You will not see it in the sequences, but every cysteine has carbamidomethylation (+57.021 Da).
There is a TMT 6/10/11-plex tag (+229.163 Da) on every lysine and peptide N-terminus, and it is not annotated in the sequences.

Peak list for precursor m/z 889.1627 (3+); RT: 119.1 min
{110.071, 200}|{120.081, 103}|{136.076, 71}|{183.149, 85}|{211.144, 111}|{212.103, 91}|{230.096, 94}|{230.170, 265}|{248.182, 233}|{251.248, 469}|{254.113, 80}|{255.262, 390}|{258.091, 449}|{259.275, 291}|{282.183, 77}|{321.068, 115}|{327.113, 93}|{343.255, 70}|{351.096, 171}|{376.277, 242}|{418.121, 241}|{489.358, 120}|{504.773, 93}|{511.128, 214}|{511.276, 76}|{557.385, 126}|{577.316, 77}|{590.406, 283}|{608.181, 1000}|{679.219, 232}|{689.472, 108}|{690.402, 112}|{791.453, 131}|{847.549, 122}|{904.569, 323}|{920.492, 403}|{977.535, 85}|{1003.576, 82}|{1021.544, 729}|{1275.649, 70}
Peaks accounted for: 376.277 = y1 +K; 489.358 = y2 +I; 590.406 = y3 +T; 689.472 = y4 +V; 847.549 = y6 +GT; 904.569 = y7 +G; 577.316 = b3 +AFE; 690.402 = b4 +L; 791.453 = b5 +T; 920.492 = b6 +Q(deam); 1021.544 = b7 +T; 1275.649 = b10-NH3; 120.081 = immonium F; 230.170 = cleaved tag
Proposed sequence: AFELTQ(deam)TPSSVEAAVGGTVTIK (high, 99%)
Elemental formula: C113[13C]8H199N25[15N]2O39
Calculated mass: 2664.4628 Da
Observed mass: 2664.466 Da

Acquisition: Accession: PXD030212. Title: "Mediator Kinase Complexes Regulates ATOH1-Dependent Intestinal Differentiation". The biological material was derived from Mus musculus. Sample conditions: material: small intestinal organoids. Protein cleavage by trypsin. Measured on Orbitrap Exploris 480.